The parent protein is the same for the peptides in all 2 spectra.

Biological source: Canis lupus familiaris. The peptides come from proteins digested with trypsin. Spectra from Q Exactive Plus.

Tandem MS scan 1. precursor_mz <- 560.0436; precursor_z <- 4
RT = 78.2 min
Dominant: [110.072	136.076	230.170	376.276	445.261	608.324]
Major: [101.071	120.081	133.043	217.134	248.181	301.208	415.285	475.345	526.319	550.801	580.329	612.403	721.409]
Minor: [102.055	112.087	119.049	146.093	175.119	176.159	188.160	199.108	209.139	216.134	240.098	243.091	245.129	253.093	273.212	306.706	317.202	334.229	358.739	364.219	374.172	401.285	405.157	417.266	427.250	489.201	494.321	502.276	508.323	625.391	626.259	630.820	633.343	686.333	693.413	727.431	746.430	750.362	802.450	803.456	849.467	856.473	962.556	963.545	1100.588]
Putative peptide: [TMT6plex]-SQYLQQC[Carbamidomethyl]PFEDHVK[TMT6plex] (0.99)
Peak assignments:
- 101.07: imm. Q
- 102.06: imm. E
- 110.07: imm. H
- 120.08: imm. F
- 133.04: imm. C(cam)
- 136.08: imm. Y
- 217.13: internal PF-CO
- 230.17: whole tag
- 245.13: internal PF
- 253.09: internal DH
- 306.71: y3^2+
- 317.20: b1
- 364.22: y4^2+
- 374.17: internal PFE
- 376.28: y1
- 405.16: internal C[Carbamidomethyl]PF
- 417.27: a2
- 427.25: b2-H2O
- 445.26: b2
- 475.35: y2
- 489.20: internal PFED
- 502.28: y6^2+
- 550.80: y7^2+
- 580.33: a3
- 608.32: b3
- 612.40: y3
- 626.26: internal PFEDH
- 630.82: y8^2+
- 686.33: y9-NH3^2+
- 693.41: a4
- 721.41: b4
- 727.43: y4
- 750.36: y10-NH3^2+
- 849.47: b5
- 856.47: y5
- 1100.59: y7

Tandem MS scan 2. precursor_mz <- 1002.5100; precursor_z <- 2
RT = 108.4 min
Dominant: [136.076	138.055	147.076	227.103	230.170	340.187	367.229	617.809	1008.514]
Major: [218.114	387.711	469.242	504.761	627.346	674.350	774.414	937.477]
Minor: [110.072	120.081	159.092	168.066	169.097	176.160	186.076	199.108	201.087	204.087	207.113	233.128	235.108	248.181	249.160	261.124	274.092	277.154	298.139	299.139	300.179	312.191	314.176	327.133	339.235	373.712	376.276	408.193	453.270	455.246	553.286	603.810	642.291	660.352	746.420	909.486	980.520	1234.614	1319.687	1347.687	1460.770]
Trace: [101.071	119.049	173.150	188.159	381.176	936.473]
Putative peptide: [TMT6plex]-HPYFYAPELLYYAQ (0.99)
Peak assignments:
- 101.07: imm. Q
- 110.07: imm. H
- 120.08: imm. F
- 136.08: imm. Y
- 147.08: y1
- 169.10: internal AP
- 199.11: internal PE-CO
- 201.09: y2-NH3
- 207.11: internal YA-CO
- 218.11: y2
- 227.10: internal PE
- 230.17: whole tag
- 233.13: internal PY-CO
- 235.11: internal YA
- 249.16: internal LY-CO
- 261.12: internal PY
- 277.15: internal LY
- 298.14: internal APE
- 299.14: internal YY-CO
- 327.13: internal YY
- 339.24: a1
- 340.19: internal PEL
- 367.23: b1
- 381.18: y3
- 408.19: internal PYF
- 453.27: internal PELL
- 553.29: b7^2+
- 617.81: b8^2+
- 627.35: b3
- 642.29: internal PYFYA
- 674.35: b9^2+
- 746.42: a4
- 774.41: b4
- 909.49: a5
- 937.48: b5
- 980.52: a6
- 1008.51: b6
- 1234.61: b8
- 1347.69: b9
- 1460.77: b10

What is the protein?
Albumin (ALB, P49822).

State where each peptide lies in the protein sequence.
SQYLQQCPFEDHVK (52-65), HPYFYAPELLYYAQ (170-183).

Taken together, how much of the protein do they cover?
Covered: 28 of 608 residues = 5%.